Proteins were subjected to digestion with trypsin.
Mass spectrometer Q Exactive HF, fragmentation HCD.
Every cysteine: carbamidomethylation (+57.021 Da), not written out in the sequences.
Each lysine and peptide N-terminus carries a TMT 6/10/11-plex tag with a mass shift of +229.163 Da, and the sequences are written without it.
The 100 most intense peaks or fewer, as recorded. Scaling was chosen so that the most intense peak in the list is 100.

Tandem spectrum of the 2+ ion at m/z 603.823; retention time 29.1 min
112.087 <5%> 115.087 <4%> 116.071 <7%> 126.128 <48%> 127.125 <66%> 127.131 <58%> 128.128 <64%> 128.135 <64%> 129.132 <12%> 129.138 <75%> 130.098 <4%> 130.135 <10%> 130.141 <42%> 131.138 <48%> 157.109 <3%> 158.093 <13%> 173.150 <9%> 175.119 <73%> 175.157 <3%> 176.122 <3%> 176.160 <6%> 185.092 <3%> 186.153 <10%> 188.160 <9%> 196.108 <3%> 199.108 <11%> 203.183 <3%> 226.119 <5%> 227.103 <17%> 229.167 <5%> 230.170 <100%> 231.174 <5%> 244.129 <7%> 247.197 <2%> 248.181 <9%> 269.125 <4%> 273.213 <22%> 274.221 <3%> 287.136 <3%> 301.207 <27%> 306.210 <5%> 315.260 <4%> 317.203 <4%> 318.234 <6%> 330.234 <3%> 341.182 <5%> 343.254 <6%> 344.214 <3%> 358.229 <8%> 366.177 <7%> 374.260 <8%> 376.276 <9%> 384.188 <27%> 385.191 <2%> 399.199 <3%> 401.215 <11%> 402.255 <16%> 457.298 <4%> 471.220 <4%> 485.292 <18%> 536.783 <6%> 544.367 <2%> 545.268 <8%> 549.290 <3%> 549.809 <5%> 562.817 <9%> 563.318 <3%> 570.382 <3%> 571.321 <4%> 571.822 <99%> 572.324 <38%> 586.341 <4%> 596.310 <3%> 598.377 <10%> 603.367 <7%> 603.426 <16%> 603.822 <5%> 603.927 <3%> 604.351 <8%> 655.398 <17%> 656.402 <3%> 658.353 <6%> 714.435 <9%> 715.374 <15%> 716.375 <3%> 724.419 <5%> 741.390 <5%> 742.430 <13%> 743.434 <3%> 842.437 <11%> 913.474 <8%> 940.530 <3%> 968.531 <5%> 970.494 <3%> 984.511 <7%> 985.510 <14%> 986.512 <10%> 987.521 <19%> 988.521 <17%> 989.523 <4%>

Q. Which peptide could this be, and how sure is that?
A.
1. ATM(+15.99)LGSPER [99%]

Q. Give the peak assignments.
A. {"230.170": "cleaved tag", "571.822": "precursor-CH4SO 2+", "129.138": "tag reporter", "175.119": "y1", "127.125": "tag reporter", "128.128": "tag reporter", "128.135": "tag reporter", "127.131": "tag reporter", "126.128": "tag reporter", "131.138": "tag reporter", "130.141": "tag reporter", "572.324": "precursor-CH4SO 2+ isotope", "301.207": "b1", "384.188": "y3-NH3", "273.213": "a1", "485.292": "b3-CH4SO", "655.398": "b5-CH4SO", "402.255": "b2", "158.093": "y1-NH3", "742.430": "b6-CH4SO", "129.132": "tag reporter", "842.437": "y8-CH4SO", "401.215": "y3", "598.377": "b4-CH4SO", "130.135": "tag reporter", "374.260": "a2", "545.268": "y5", "658.353": "y6", "741.390": "y7-CH4SO", "968.531": "b8-CH4SO", "603.822": "precursor 2+", "231.174": "cleaved tag isotope", "112.087": "imm R-NH3", "471.220": "y4-NH3", "157.109": "y1-H2O", "549.290": "b3", "656.402": "b5-CH4SO isotope", "743.434": "b6-CH4SO isotope", "287.136": "y2-NH3", "176.122": "y1 isotope", "385.191": "y3-NH3 isotope"}

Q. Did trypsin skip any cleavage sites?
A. None.

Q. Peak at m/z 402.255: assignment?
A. The signal at m/z 402.255 is annotated b2: the first 2 residues (AT), charge 1+.

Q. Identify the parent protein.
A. H(+)-transporting two-sector ATPase (ATPVA, R1FNW2), residues 381 to 389; the same sequence is also encoded elsewhere (other genes: 1).